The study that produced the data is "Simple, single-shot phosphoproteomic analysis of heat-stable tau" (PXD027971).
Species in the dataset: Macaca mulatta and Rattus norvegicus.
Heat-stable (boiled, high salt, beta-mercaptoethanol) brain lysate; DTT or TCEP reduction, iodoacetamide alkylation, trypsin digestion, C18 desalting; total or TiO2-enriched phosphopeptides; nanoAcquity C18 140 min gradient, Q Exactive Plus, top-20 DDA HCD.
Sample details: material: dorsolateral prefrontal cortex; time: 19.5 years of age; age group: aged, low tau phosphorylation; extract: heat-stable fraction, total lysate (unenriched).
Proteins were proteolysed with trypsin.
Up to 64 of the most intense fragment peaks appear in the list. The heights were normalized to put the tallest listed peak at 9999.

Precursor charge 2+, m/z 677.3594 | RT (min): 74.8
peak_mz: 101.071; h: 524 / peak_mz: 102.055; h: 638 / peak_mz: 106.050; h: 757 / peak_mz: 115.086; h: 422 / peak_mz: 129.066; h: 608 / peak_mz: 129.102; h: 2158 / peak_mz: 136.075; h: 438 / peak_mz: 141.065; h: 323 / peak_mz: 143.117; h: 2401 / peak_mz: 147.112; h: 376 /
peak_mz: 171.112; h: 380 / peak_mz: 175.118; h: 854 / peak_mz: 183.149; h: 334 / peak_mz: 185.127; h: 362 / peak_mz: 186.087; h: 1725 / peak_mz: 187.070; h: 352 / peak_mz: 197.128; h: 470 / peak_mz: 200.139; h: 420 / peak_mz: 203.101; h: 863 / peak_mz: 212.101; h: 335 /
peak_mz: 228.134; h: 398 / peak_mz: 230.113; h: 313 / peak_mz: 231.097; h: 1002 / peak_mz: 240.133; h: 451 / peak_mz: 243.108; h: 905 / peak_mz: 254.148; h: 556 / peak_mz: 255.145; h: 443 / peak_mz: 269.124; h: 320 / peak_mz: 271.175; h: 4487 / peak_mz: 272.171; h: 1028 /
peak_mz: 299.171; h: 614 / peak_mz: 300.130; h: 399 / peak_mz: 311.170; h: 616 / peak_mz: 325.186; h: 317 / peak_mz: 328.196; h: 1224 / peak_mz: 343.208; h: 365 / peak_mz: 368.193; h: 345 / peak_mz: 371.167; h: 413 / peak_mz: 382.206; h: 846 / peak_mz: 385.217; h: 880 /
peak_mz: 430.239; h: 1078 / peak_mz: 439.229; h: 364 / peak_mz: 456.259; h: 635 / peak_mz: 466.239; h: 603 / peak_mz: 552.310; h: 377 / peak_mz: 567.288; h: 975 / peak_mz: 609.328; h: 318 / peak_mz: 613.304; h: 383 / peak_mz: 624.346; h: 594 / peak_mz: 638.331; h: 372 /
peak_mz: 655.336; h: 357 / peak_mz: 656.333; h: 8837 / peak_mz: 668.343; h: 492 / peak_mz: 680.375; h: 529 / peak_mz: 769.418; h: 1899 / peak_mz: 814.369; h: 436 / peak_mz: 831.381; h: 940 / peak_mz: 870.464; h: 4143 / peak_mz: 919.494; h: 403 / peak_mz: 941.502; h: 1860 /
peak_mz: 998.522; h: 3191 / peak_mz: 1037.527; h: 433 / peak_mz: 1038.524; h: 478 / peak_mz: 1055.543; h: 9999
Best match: AGGIGGATLPESAPR
How sure: 99%
PTMs: none
Molecular formula: C57H96N18O20
Monoisotopic mass: 1352.7048 Da
Mass error: -0.4 ppm
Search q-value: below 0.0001
Species: Macaca mulatta
Labelled peaks:
175.118	y1
272.171	y2
343.208	y3
430.239	y4
656.333	y6
769.418	y7
870.464	y8
941.502	y9
998.522	y10
1055.543	y11
129.066	b2
186.087	b3
299.171	b4
255.145	y2-NH3
1037.527	y11-H2O
1038.524	y11-NH3
466.239	b7-H2O
567.288	b8-H2O
680.375	b9-H2O
101.071	a2
271.175	a4
143.117	internal GI-CO
171.112	internal GI
212.101	internal GAT-H2O
228.134	internal GGI
230.113	internal GAT
102.055	imm. E